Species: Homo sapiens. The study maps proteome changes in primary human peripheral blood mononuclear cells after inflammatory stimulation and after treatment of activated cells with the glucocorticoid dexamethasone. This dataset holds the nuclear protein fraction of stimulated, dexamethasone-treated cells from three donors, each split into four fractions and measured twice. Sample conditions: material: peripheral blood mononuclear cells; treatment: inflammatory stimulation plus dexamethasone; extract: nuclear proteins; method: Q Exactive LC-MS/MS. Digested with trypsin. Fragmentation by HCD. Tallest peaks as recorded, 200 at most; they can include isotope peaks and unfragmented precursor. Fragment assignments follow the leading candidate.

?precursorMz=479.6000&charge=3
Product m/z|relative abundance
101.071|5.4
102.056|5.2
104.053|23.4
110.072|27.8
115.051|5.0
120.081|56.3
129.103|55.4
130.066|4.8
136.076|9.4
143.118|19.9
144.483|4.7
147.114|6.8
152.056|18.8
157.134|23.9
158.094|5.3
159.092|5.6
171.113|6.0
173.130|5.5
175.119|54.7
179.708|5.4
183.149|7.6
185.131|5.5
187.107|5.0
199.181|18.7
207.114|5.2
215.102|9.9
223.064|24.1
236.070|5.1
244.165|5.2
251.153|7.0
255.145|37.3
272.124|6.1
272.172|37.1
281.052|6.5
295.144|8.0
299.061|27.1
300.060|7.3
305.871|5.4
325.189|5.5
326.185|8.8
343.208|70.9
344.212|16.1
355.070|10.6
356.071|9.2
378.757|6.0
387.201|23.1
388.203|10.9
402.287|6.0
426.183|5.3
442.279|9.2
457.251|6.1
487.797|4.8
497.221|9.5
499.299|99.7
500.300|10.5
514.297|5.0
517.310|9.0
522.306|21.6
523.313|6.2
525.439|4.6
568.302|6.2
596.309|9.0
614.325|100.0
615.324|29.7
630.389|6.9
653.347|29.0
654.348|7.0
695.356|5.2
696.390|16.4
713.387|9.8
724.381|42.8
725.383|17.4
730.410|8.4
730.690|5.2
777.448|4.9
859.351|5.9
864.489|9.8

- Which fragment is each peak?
  y6 at 614.325; y5 at 499.299; y3 at 343.208; Imm-F at 120.081; y1 at 175.119; b6 at 724.381; y2-NH3 at 255.145; y2 at 272.172; y6 M+1 at 615.324; b5 at 653.347; Imm-M at 104.053; b4 at 522.306; int(AV-CO) at 143.118; b6 M+1 at 725.383; a6 at 696.390; y3 M+1 at 344.212; y5 M+1 at 500.300; int(VD) at 215.102; y7 at 713.387; int(FFMA) at 497.221; y4 at 442.279; y6-H2O at 596.309; y3-NH3 at 326.185; int(FF) at 295.144; b5 M+1 at 654.348; b4 M+1 at 523.313; int(VDG) at 272.124; int(AV) at 171.113; int(GVAP) at 325.189; int(FFM) at 426.183; y1-NH3 at 158.094; int(VD-CO) at 187.107

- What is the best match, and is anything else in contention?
  * KVFFMAVDGVAPR (0.90)

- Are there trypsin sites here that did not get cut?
  The number of missed sites is 1: after K1.

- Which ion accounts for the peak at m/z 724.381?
  mz=724.381; ion=b6; description=the first 6 residues (KVFFMA), charge 1+

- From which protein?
  5'-3' exoribonuclease 1 (XRN1, Q8IZH2), residues 79 to 91.